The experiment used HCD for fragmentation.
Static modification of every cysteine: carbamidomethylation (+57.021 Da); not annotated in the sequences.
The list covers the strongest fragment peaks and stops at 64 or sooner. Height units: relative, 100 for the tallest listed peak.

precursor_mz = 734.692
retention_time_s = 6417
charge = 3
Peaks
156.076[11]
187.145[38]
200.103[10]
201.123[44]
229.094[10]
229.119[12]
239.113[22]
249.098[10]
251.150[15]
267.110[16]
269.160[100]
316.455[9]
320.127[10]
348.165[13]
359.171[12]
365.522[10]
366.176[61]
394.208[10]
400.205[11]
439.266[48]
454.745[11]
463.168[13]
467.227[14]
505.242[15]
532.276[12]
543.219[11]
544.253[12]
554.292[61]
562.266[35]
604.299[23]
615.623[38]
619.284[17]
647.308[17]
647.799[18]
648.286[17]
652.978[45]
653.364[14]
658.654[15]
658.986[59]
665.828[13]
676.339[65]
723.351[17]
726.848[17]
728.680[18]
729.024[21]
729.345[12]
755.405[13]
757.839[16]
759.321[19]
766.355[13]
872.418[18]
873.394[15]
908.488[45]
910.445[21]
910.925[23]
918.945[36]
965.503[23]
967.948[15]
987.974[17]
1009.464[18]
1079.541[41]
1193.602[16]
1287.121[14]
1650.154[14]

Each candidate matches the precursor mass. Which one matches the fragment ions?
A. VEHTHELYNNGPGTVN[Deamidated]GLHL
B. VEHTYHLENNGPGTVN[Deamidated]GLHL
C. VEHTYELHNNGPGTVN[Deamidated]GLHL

C
Ion matches (b and y): 19 for A, 19 for B and 22 for C.

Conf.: 99%
Matched peaks: 201.12 = a2, 229.09 = int(NN), 229.12 = b2, 239.11 = int(HT), 249.10 = int(EH-H2O), 251.15 = y2-H2O, 267.11 = int(EH), 269.16 = y2, 348.17 = b3-H2O, 366.18 = b3, 439.27 = y4, 454.75 = y9++, 467.23 = b4, 505.24 = b8++, 554.29 = y5, 562.27 = b9++, 619.28 = b10++, 647.80 = b11++, 653.36 = y6, 658.65 = y18+++, 665.83 = y13++, 728.68 = parent-H2O+++, 729.02 = parent-NH3+++, 759.32 = b6, 766.36 = b14-H2O++, 872.42 = b7, 873.39 = b16-H2O++, 908.49 = y9, 910.45 = y17-NH3++, 910.93 = b17++, 918.95 = y17++, 965.50 = y10, 1009.46 = b8, 1079.54 = y11, 1193.60 = y12